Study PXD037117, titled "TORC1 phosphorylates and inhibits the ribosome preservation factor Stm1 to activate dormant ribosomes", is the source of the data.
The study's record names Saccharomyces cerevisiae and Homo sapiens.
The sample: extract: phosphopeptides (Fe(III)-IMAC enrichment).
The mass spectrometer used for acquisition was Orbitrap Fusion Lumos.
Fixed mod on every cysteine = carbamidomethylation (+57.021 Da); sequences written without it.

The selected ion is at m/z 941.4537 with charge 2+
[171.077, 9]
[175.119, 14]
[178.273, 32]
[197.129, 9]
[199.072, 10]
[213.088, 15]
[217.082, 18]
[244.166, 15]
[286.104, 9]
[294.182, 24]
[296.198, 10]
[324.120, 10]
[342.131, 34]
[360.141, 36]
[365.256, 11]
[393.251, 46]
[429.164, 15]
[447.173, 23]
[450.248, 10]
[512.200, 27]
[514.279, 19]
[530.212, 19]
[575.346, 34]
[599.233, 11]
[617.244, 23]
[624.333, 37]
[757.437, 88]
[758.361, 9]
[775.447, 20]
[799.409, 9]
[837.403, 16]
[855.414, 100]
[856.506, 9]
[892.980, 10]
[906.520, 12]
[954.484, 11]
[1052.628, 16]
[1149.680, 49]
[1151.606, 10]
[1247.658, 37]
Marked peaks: y2 (244.166); y6 (758.361); y7 (855.414); y8 (954.484); y11 (1247.658); y11^2+ (624.333); b3 (360.141); b4 (447.173); y4-H3PO4 (450.248); y7-H3PO4 (757.437); y7-H2O (837.403); y8-H3PO4 (856.506); y10-H3PO4 (1052.628); y11-H3PO4 (1149.680); y11-H3PO4^2+ (575.346); b2-H2O (213.088); b3-H2O (342.131); b4-H2O (429.164); b5-H2O (530.212); b6-H2O (617.244); int. PV (197.129); int. SE-H2O (199.072); int. SE (217.082); int. PPV (294.182); int. PVV (296.198); int. PPVV (393.251)
Putative peptide: [Acetyl]-TSESTSPPVVPPLHS[Phospho]PK
Chance of being right: 0.99
Mods: acetylation on the N-terminus and phosphorylation on S15
Calculated mass: 1880.8921 Da
Cleavages seen: 7 of 16
Precursor neutral mass: 1880.893 Da
Residues whose order the peaks leave open: T1-E3, T5-S6, P7-V9, P12-S15, P16-K17